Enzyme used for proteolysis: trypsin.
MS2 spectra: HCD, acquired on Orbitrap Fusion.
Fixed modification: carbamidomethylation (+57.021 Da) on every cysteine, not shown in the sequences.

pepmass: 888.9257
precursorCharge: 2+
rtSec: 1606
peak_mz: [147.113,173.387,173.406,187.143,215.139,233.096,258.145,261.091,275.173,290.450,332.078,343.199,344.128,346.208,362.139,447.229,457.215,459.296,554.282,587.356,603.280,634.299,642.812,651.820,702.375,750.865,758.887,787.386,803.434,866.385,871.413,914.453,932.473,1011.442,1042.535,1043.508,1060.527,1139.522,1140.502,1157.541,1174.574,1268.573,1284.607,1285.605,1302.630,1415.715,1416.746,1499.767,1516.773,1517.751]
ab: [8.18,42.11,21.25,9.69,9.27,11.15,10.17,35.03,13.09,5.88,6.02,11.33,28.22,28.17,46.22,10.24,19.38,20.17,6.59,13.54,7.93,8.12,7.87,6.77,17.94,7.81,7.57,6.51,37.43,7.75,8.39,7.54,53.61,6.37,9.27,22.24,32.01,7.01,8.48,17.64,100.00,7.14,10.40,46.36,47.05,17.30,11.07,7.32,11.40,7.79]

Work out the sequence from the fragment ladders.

Precursor neutral mass is 1775.837 Da (m/z 888.9257, charge state 2+).

Starting from water plus a proton (19.018), the y series reads from the C-terminus:
y1 147.113: +128.095 = K
y2 275.173: +128.060 = Q
y3 346.208: +71.035 = A
y4 459.296: +113.088 = L/I
y5 587.356: +128.060 = Q
y6 702.375: +115.019 = D
y7 803.434: +101.059 = T
y8 932.473: +129.039 = E
y9 1060.527: +128.054 = Q
y10 1174.574: +114.047 = N
y11 1302.630: +128.056 = Q
y12 1415.715: +113.085 = L/I
y13 1516.773: +101.058 = T
From the final y ion to the whole peptide (MH+): 260.07 = a gap that may be E + M (this step gives no order)

Stepping through the b ions from the N-terminus, beginning from a proton (1.007):
b2 261.091: +260.084 = a gap that may be E + M (this step gives no order)
b3 362.139: +101.048 = T
b5 603.280: +241.141 = a gap that may be L/I + Q (this step gives no order)

Partial sequence: [260.084]TLQNQETDQLAQK. Each L may be isoleucine.

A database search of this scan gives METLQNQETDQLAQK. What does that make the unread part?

Gap 260.084 -> ME (260.083)
Whole peptide: calculated 1775.836 Da, measured 1775.837.

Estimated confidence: 0.99
Annotation:
147.113  y1
275.173  y2
346.208  y3
459.296  y4
587.356  y5
702.375  y6
803.434  y7
932.473  y8
1060.527  y9
1174.574  y10
1302.630  y11
651.820  y11^2
1415.715  y12
1516.773  y13
758.887  y13^2
261.091  b2
362.139  b3
603.280  b5
258.145  y2-NH3
914.453  y8-H2O
1042.535  y9-H2O
1043.508  y9-NH3
1157.541  y10-NH3
1284.607  y11-H2O
1285.605  y11-NH3
642.812  y11-H2O^2
344.128  b3-H2O
457.215  b4-H2O
233.096  a2
187.143  TL-CO internal
215.139  TL internal
343.199  TLQ internal